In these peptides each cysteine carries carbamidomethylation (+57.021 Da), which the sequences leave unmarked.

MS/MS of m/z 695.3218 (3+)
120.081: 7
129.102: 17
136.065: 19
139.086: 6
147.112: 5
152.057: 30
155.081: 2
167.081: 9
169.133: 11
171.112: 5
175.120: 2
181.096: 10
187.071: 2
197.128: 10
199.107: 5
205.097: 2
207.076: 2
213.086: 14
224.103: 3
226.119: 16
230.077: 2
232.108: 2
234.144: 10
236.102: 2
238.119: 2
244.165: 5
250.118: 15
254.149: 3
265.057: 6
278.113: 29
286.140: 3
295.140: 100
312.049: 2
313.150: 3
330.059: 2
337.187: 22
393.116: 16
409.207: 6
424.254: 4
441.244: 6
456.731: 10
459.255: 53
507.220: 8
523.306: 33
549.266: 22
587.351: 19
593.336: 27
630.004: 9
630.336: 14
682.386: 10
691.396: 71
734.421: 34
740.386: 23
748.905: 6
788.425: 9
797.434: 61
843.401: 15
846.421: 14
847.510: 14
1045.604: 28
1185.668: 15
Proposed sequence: S[Phospho]PQPDPVGT[Phospho]PTIFKPQSK, probability 0.99
Modified residues: phosphorylation on S1 and phosphorylation on T9; Matched intensity: 74%; Cleavages seen: 10 of 17; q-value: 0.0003; From protein: Proliferation marker protein Ki-67 (MKI67, P46013); Residues: 2223-2240; Protein's organism: Homo sapiens
Peak assignments:
295.14 → b3-H3PO4
691.40 → y13-H3PO4(2+)
797.43 → y15-H3PO4(2+)
459.26 → y4
734.42 → y6
523.31 → y9(2+)
1045.60 → y9
593.34 → y11-H3PO4(2+)
740.39 → y13(2+)
587.35 → y5
129.10 → y1-H2O
393.12 → b3
226.12 → internal PQ
1185.67 → y11-H3PO4
213.09 → internal PD
846.42 → y15(2+)
847.51 → y7
169.13 → internal PV-CO
197.13 → internal PV
234.14 → y2
181.10 → internal PT-H2O
167.08 → b2-H3PO4
507.22 → b5-H3PO4
120.08 → Imm-F
441.24 → y4-H2O
748.91 → y14-H3PO4(2+)
409.21 → internal PDPV
265.06 → b2
147.11 → y1
199.11 → internal PT
171.11 → internal PT-CO
424.25 → y7(2+)
313.15 → internal PQS
254.15 → internal PVG

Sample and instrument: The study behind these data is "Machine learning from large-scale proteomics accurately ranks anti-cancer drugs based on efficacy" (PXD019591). In terms of species, the sample is from Homo sapiens. The sample: material: cancer cell line. Protein cleavage by trypsin. Spectra were acquired on Q Exactive Plus.